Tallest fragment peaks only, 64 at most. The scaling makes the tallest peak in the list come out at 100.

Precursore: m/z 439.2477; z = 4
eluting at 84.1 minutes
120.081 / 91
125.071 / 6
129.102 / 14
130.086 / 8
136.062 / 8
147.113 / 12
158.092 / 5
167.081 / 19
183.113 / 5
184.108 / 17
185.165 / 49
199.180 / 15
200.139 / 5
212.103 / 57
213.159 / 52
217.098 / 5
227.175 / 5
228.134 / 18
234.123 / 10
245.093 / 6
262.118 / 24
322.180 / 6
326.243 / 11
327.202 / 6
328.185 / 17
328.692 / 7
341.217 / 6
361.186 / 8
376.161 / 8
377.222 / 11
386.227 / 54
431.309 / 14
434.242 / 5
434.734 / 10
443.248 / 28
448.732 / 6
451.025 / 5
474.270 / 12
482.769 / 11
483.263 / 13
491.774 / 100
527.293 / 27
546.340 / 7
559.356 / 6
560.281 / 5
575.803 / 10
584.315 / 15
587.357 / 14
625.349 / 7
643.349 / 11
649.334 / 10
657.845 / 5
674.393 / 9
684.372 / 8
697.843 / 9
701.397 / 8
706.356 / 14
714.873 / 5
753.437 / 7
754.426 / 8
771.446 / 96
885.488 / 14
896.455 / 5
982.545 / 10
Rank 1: VLINFNAPNPQDRKK
Confidence in the match: almost certain
PTMs: none; Elemental formula: C78H128N24O22; Mass error: -1.0 ppm; Share of listed intensity explained: 88%; Backbone bonds with an ion: 12 of 14; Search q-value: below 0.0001; Species: Homo sapiens
Labelled peaks:
- imm. F, 120.08
- y1-H2O, 129.10
- y1-NH3, 130.09
- y1, 147.11
- int. PN-CO, 184.11
- a2, 185.17
- int. LI-CO, 199.18
- int. IN-CO, 200.14
- int. PN, 212.10
- b2, 213.16
- int. LI, 227.18
- int. IN, 228.13
- int. NF-CO, 234.12
- int. NF, 262.12
- b3, 326.24
- y8³⁺, 328.19
- y5-H2O²⁺, 328.69
- int. LIN, 341.22
- int. NFN, 376.16
- y6-H2O²⁺, 377.22
- y6²⁺, 386.23
- y3, 431.31
- y7-H2O²⁺, 434.24
- y7-NH3²⁺, 434.73
- y7²⁺, 443.25
- y8-H2O²⁺, 482.77
- y8-NH3²⁺, 483.26
- y8²⁺, 491.77
- y9²⁺, 527.29
- y4, 546.34
- a5, 559.36
- y10-NH3²⁺, 575.80
- y10²⁺, 584.32
- b5, 587.36
- y11-NH3²⁺, 649.33
- y11²⁺, 657.85
- y5, 674.39
- b6-NH3, 684.37
- b6, 701.40
- y12-NH3²⁺, 706.36
- y12²⁺, 714.87
- y6-H2O, 753.44
- b7-H2O, 754.43
- y6, 771.45
- y7, 885.49
- y8, 982.55

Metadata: Sample from Homo sapiens. Sample conditions: material: brain; extract: sarkosyl-insoluble fraction; clinical group: Parkinson's disease; method: label-free LC-MS/MS, Q Exactive Plus. The peptides come from proteins digested with trypsin. Dissociation method: HCD.